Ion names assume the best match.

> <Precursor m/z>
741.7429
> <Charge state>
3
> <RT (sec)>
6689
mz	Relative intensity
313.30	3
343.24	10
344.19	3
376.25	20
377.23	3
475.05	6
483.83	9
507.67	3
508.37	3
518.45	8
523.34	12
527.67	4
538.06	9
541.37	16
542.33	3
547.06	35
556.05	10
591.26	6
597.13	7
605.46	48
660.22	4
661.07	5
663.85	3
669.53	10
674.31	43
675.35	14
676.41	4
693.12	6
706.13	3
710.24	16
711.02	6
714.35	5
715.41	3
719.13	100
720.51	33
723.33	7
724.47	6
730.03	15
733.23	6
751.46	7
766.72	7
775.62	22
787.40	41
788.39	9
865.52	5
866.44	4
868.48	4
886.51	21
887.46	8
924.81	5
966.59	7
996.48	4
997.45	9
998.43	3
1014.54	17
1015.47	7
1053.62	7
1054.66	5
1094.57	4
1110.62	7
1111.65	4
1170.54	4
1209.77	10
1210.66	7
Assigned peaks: [(376.25, "y1 +K[+229.1629]"), (523.34, "y2 +M[+15.9949]"), (674.31, "y3 +C[+47.9847]"), (787.40, "y4 +I"), (886.51, "y5 +V"), (1014.54, "y6 +Q"), (1170.54, "y8 +GV"), (343.24, "b1 +[+229.1629]-I"), (541.37, "b3 +PT"), (751.46, "b5 +PL"), (865.52, "b6 +N"), (966.59, "b7 +T"), (483.83, "b7++"), (1053.62, "b8 +S"), (1110.62, "b9 +G"), (556.05, "b9++"), (1209.77, "b10 +V"), (605.46, "b10++"), (669.53, "b11++ +Q"), (719.13, "b12++ +V"), (775.62, "b13++ +I"), (868.48, "y5-H2O"), (996.48, "y6-H2O"), (997.45, "y6-NH3"), (518.45, "b8-H2O++"), (547.06, "b9-H2O++"), (377.23, "y1 isotope"), (542.33, "b3 isotope"), (675.35, "y3 isotope"), (788.39, "y4 isotope"), (887.46, "y5 isotope"), (998.43, "y6-NH3 isotope"), (1015.47, "y6 isotope"), (1054.66, "b8 isotope"), (1111.65, "b9 isotope"), (1210.66, "b10 isotope")]
ID: [+229.1629]-IPTPLNTSGVQVIC[+47.9847]M[+15.9949]K[+229.1629] (confidence 90%)
Mods: a TMT 6/10/11-plex tag on the N-terminus, trioxidation on C14, oxidation on M15 and a TMT 6/10/11-plex tag on K16
Monoisotopic mass: 2222.2056 Da
Error: +0.6 ppm
Share of listed intensity explained: 74%
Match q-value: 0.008
Protein match: AP-2 complex subunit mu (AP2M1, Q96CW1)
Location: 324-339
Taxon: Homo sapiens
Order taken from the database: P2-T3, P4-L5

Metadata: Material from Homo sapiens was analysed. Conditions of this sample: fraction: 18. Enzymatic digestion was performed using trypsin. Instrument = Orbitrap Fusion Lumos; fragmentation = CID. Expect fragment mass errors of up to 0.5 m/z.